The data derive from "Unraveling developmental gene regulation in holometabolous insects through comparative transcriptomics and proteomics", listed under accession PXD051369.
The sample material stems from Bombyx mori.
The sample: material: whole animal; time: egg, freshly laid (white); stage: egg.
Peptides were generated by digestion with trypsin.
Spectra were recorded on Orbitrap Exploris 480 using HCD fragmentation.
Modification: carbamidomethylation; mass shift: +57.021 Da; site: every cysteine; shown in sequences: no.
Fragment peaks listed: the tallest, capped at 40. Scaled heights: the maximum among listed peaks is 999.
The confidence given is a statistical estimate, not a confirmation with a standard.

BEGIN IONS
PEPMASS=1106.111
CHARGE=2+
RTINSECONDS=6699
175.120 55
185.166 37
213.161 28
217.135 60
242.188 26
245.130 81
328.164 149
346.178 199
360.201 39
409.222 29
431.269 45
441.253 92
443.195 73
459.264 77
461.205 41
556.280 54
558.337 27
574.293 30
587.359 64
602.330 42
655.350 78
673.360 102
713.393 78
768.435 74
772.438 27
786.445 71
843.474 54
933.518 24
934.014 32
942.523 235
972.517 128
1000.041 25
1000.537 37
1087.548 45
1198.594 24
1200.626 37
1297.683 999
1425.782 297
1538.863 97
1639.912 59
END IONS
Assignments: 175.120: y(1), 360.201: y(3), 602.330: y(5), 772.438: y(7), 843.474: y(8), 972.517: y(9), 1087.548: y(10), 1200.626: y(11), 1297.683: y(12), 1425.782: y(13), 713.393: y(13)²⁺, 1538.863: y(14), 1639.912: y(15), 942.523: y(17)²⁺, 1000.041: y(18)²⁺, 213.161: b(2), 673.360: b(6), 786.445: b(7), 933.518: y(17)-H2O²⁺, 934.014: y(17)-NH3²⁺, 655.350: b(6)-H2O, 768.435: b(7)-H2O, 185.166: a(2), 217.135: int(PF-CO), 242.188: int(IK), 245.130: int(PF), 346.178: int(PFT), 459.264: int(PFTI), 461.205: int(DPFT), 587.359: int(PFTIK), 1000.537: y(18)²⁺+i
Matches:
* VLDPFTIKPLDEAAVLENAR (confidence 0.99)
Mods: none
Formula: C100H163N25O31
Monoisotopic mass: 2210.1947 Da
Bonds covered: 14 of 19
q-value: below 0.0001
Taxon: Bombyx mori
Precursor neutral mass: 2210.207 Da